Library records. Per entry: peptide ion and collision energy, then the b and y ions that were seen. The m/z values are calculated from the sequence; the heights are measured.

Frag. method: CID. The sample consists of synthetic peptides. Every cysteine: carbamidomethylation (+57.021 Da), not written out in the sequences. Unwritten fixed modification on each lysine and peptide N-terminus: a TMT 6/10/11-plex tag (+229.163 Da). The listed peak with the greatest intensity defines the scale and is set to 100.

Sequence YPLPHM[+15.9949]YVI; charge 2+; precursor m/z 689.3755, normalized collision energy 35
393.23 = 4 = b1
394.23 = 1 = y3
419.24 = 8 = b5^2
492.76 = 17 = b6^2
493.26 = 14 = y8^2
541.27 = 2 = y4
574.29 = 53 = b7^2
603.37 = 16 = b3
623.83 = 100 = b8^2
775.38 = 8 = y6
837.48 = 7 = b5
984.52 = 1 = b6
985.52 = 3 = y8

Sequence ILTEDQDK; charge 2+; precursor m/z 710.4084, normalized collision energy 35
343.25 = 24 = b1
376.28 = 100 = y1
432.22 = 1 = y5^2
456.34 = 18 = b2
491.30 = 5 = y2
539.28 = 2 = y7^2
557.39 = 13 = b3
619.36 = 62 = y3
686.43 = 22 = b4
734.39 = 17 = y4
801.46 = 71 = b5
863.43 = 11 = y5
929.51 = 6 = b6
964.48 = 27 = y6
1044.54 = 86 = b7
1077.56 = 41 = y7

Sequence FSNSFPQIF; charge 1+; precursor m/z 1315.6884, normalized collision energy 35
464.27 = 4 = b2
504.28 = 3 = y4
578.31 = 10 = b3
651.35 = 1 = y5
665.35 = 31 = b4
812.41 = 100 = b5
909.47 = 3 = b6
1037.53 = 48 = b7
1150.61 = 88 = b8